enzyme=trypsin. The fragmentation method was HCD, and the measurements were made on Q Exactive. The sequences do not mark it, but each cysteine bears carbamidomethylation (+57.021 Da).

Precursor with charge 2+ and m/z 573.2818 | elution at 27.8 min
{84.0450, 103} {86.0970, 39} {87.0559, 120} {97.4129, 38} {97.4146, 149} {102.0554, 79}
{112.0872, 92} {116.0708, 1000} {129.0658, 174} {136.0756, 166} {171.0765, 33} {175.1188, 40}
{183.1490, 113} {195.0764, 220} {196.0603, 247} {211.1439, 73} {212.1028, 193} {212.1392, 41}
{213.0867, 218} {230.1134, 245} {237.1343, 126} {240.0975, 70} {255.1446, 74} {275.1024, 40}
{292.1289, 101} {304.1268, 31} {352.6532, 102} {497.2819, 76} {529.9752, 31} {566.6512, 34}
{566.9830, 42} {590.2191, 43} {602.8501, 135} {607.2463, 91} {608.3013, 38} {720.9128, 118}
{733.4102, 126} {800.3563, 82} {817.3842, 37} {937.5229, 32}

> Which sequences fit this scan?
YQGNSGPLVNP
P(correct): 99%

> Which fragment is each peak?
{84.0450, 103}[immonium Q-17] {86.0970, 39}[immonium L/I] {87.0559, 120}[immonium N] {97.4129, 38}[?] {97.4146, 149}[?] {102.0554, 79}[?]
{112.0872, 92}[?] {116.0708, 1000}[y1] {129.0658, 174}[?] {136.0756, 166}[immonium Y] {171.0765, 33}[?] {175.1188, 40}[?]
{183.1490, 113}[int PL-28] {195.0764, 220}[?] {196.0603, 247}[?] {211.1439, 73}[int PL] {212.1028, 193}[y2-18] {212.1392, 41}[?]
{213.0867, 218}[y2-17] {230.1134, 245}[y2] {237.1343, 126}[?] {240.0975, 70}[?] {255.1446, 74}[?] {275.1024, 40}[b2-17]
{292.1289, 101}[b2] {304.1268, 31}[?] {352.6532, 102}[?] {497.2819, 76}[?] {529.9752, 31}[?] {566.6512, 34}[?]
{566.9830, 42}[?] {590.2191, 43}[b6-17] {602.8501, 135}[?] {607.2463, 91}[b6] {608.3013, 38}[?] {720.9128, 118}[?]
{733.4102, 126}[?] {800.3563, 82}[b8-17] {817.3842, 37}[b8] {937.5229, 32}[?]

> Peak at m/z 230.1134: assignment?
m/z 230.1134 represents y2, namely the last 2 residues (NP), charge 1+.

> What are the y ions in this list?
y1 and y2.

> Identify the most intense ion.
mz=116.0708; ion=y1; description=the last residue (P), charge 1+